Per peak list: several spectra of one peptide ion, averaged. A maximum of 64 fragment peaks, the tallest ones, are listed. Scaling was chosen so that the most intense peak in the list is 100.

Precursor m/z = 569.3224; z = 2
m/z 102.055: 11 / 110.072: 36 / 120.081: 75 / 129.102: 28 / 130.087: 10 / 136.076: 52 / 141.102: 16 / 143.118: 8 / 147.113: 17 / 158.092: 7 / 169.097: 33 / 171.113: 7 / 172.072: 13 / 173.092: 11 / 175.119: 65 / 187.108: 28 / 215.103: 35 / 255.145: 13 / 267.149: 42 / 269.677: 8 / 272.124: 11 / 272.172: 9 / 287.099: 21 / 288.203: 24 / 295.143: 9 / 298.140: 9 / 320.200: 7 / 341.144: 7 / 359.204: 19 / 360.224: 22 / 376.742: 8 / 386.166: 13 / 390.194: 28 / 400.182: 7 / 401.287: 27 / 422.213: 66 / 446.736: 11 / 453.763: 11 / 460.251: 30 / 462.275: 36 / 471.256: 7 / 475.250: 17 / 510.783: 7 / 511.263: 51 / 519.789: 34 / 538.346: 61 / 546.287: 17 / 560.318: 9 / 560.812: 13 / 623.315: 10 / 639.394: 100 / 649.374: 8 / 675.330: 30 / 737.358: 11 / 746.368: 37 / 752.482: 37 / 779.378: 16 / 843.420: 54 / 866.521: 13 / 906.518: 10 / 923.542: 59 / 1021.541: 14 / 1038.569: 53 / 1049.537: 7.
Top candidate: VDGNLTHLIR
Estimated probability: 0.99
Mods: none
Chemical formula: C49H84N16O15
Calculated monoisotopic mass: 1136.6302 Da
Explained intensity: 49%
Cleavages seen: 9 of 9
Protein match: 2-oxo-tetronate isomerase (otnI, Q46891)
Protein positions: 185-194
Ions assigned:
110.072,immonium H
158.092,y1-NH3
172.072,internal-GN
175.119,y1
187.108,a2
215.103,b2
272.124,b3
287.099,internal-DGN
288.203,y2
320.200,y5²⁺
376.742,y6²⁺
386.166,b4
400.182,internal-DGNL
401.287,y3
453.763,y8-NH3²⁺
462.275,y8²⁺
510.783,y9-H2O²⁺
519.789,y9²⁺
538.346,y4
560.318,precursor-H2O²⁺
560.812,precursor-NH3²⁺
639.394,y5
737.358,b7
752.482,y6
866.521,y7
906.518,y8-NH3
923.542,y8
1021.541,y9-NH3
1038.569,y9

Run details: organism=Escherichia coli. Method used for fragmentation: HCD.